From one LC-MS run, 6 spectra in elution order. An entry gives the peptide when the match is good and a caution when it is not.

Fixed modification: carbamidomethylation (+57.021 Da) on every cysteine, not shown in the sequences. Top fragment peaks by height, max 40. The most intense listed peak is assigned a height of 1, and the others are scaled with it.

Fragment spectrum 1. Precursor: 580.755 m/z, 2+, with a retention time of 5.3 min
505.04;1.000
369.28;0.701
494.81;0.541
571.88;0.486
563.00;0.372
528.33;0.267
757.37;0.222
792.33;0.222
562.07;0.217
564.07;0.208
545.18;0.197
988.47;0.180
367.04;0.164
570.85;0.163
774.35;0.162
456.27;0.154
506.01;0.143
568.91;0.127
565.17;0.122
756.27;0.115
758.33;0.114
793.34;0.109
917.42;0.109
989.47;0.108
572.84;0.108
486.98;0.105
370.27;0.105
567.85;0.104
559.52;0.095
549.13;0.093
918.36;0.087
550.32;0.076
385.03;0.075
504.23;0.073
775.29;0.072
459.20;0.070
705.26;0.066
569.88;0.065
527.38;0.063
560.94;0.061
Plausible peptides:
* TAACDDASPPR, firm
Modifications: only the fixed ones
Marked peaks:
y3 369.28
y4 456.27
y5 527.38
y7 757.37
y8 917.42
y8 2+ 459.20
y9 988.47
y9 2+ 494.81
b7 705.26
b8 792.33
b8-H2O 774.35
prec-H2O 2+ 571.88
y3 iso1 370.27
y7 iso1 758.33
b8-H2O iso1 775.29
b8 iso1 793.34
y9 iso1 989.47

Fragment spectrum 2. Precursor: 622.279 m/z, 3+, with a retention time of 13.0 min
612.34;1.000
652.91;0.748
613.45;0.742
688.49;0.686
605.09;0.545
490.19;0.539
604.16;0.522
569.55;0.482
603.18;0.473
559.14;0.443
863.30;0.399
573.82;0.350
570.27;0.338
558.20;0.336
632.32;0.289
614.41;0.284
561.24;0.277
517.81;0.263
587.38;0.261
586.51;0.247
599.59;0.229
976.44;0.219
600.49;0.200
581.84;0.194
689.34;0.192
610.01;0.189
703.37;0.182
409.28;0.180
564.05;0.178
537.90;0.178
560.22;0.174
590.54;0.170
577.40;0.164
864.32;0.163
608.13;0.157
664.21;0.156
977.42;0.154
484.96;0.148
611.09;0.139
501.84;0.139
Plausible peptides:
* TAEQESTSEAQAAAGEER, good
Modifications: none
Marked peaks:
y4 490.19
y5 561.24
y6 632.32
y7 703.37
b5 559.14
b10 2+ 517.81
b11 2+ 581.84
b13 2+ 652.91
b14 2+ 688.49
b5 iso1 560.22

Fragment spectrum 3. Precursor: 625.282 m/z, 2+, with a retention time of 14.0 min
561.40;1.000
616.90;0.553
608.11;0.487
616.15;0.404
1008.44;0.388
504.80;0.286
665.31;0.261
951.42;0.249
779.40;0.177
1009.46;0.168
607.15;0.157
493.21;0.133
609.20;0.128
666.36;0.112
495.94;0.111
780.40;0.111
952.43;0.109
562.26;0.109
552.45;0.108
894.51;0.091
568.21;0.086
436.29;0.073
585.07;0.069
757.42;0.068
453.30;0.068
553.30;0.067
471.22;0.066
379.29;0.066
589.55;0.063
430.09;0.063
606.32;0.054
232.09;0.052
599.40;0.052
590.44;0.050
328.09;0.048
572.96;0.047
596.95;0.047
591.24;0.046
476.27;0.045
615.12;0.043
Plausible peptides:
* GALGGDNGN[Deamidated]GGFGR, good
Modifications: deamidation on N9
Marked peaks:
y2 232.09
y3 379.29
y4 436.29
y5 493.21
y6 608.11
y7 665.31
y8 779.40
y9 894.51
y10 951.42
y11 1008.44
y11 2+ 504.80
y12 2+ 561.40
y13 2+ 596.95
b6 471.22
b9 757.42
y11-H2O 2+ 495.94
y12-H2O 2+ 552.45
b6-H2O 453.30
b7-NH3 568.21
a5 328.09
prec-H2O 2+ 616.15
y6 iso1 609.20
y7 iso1 666.36
y8 iso1 780.40
y10 iso1 952.43
y11 iso1 1009.46

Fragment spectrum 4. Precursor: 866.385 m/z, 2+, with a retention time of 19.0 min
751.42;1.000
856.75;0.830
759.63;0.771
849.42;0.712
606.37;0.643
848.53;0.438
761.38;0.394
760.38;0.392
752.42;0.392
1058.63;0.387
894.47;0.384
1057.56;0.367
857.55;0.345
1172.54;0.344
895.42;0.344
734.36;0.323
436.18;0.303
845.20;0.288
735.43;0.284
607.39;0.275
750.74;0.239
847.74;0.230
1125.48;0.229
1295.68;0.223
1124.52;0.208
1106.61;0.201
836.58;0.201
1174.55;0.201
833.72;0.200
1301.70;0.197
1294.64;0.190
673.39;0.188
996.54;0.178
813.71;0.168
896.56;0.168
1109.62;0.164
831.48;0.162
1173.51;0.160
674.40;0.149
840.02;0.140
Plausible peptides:
* LVSEEDYCQGLM[Oxidation]NR as its M+2 isotope, firm
Modifications: oxidation on M12
Marked peaks:
y3 436.18
y5 606.37
y6 734.36
y7 894.47
y8 1057.56
y9 1172.54
y10 1301.70
y12 2+ 759.63
b6 673.39
b8 996.54
b9 1124.52
b11 1294.64
prec-H2O 2+ 856.75
y5 iso1 607.39
y9 iso1 1173.51

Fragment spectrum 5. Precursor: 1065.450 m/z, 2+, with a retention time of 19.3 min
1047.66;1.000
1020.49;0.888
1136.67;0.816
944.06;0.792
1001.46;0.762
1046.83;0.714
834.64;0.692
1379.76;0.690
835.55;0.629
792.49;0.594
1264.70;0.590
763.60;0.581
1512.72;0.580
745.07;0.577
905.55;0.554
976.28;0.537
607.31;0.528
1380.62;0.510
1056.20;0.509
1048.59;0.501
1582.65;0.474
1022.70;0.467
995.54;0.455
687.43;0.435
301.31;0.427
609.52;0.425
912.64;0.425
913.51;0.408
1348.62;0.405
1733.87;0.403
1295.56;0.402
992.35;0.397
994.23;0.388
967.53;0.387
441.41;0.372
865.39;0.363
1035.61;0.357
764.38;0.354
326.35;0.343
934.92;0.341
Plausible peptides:
* FSALESDDETEAAYQ[Deamidated]CHR, tentative
* FSALESDDETEAAYQCHR as its M+1 isotope, tentative
Marked peaks for the leading candidate:
y8 1035.61
y9 1136.67
y11 1380.62
y13 1582.65
y17 2+ 992.35
b8 865.39
b12 1295.56
b13-H2O 1348.62
prec-H2O 2+ 1056.20

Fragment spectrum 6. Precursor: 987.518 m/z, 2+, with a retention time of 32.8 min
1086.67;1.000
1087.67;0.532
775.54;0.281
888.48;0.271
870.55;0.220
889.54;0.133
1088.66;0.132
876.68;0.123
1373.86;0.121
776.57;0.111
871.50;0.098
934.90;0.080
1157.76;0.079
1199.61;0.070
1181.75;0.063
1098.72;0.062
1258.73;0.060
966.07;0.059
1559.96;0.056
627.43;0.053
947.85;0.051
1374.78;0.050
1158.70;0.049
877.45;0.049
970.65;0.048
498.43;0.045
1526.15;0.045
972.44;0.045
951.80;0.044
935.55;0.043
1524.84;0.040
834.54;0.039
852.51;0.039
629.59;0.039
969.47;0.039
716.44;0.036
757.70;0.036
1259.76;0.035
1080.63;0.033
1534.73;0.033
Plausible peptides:
* VDISSVDTAPITPEVFQR, good
Modifications: none
Marked peaks:
y6 775.54
y7 876.68
y9 1086.67
y10 1157.76
y11 1258.73
y12 1373.86
y14 1559.96
b7 716.44
b9 888.48
b11 1098.72
b12 1199.61
b15 1524.84
b9-H2O 870.55
b11-H2O 1080.63
b12-H2O 1181.75
y6 iso1 776.57
b9-H2O iso1 871.50
b9 iso1 889.54
y9 iso1 1087.67
y10 iso1 1158.70
y11 iso1 1259.76
y12 iso1 1374.78

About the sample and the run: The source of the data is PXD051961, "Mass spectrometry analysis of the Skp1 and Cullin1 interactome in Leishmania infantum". This one is from Leishmania infantum. Promastigote NP-40 lysates (20 mg protein) immunoprecipitated with anti-myc beads, on-bead trypsin digestion, C18 StageTip desalting; EASY-nLC PicoFrit C18 65 min gradient, Orbitrap Velos DDA top20 CID; Proteome Discoverer/Sequest. Recorded for this sample: material: promastigote cells; genotype: 3xmyc-mCherry::SKP1 tagged; treatment: anti-myc pull-down, bait SKP1; extract: anti-myc immunoprecipitate, on-bead tryptic digest. The digestion used trypsin. For these measurements the instrument was LTQ Orbitrap Velos and fragmentation was done by CID. Expect fragment mass errors of up to 0.5 m/z.